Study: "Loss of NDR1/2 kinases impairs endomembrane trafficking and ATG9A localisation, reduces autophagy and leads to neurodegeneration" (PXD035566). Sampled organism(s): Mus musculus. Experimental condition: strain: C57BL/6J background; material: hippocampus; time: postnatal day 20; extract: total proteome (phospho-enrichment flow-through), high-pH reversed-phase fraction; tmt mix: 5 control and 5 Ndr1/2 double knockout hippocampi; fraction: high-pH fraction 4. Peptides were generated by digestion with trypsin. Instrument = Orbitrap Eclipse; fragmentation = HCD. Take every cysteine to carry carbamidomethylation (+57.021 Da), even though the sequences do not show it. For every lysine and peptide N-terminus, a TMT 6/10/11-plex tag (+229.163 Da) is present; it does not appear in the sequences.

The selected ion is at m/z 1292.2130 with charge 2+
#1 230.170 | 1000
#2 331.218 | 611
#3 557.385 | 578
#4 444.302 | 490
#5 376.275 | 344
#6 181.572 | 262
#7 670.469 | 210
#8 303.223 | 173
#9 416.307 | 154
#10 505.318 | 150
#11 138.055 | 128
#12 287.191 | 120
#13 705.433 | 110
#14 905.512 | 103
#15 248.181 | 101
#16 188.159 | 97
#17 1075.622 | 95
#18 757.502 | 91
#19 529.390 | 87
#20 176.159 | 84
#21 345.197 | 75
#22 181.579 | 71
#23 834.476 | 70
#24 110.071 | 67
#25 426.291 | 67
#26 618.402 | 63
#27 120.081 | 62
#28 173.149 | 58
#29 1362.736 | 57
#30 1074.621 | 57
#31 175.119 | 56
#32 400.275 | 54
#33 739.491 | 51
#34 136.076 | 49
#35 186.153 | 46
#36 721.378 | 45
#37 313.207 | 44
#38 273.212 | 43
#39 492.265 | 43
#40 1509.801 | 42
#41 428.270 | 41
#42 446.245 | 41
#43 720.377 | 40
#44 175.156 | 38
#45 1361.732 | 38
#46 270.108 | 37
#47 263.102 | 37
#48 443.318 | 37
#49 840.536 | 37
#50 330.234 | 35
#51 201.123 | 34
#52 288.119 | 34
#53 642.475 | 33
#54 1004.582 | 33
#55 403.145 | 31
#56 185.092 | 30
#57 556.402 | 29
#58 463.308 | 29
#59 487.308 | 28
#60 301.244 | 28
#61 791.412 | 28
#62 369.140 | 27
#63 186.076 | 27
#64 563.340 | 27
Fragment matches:
376.28  y1 +K
505.32  y2 +E
618.40  y3 +L
705.43  y4 +S
834.48  y5 +E
905.51  y6 +A
1004.58  y7 +V
1075.62  y8 +A
1509.80  y12
331.22  b1 +T
444.30  b2 +I
557.39  b3 +L
670.47  b4 +L
757.50  b5 +S
1074.62  b8 +TTD
1361.73  b11 +TAD
487.31  y2-H2O
426.29  b2-H2O
739.49  b5-H2O
840.54  b6-H2O
303.22  a1
416.31  a2
529.39  a3
642.48  a4
201.12  int. LS
263.10  int. DF
270.11  int. DTA-H2O
288.12  int. DTA
403.15  int. DTAD
120.08  imm F
230.17  intact tag
1362.74  b11 iso1
Best hit: TILLSTTDTADFAVAESLEK - 99%
Theoretical neutral mass: 2582.4097 Da
Precursor mass error: +0.7 ppm
Matched intensity: 72%
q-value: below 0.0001
From protein: Afadin (Afdn, Q9QZQ1)
Position in protein: 265-284
Neutral mass: 2582.411 Da
Residues whose order the peaks leave open: T6-D8, T9-D11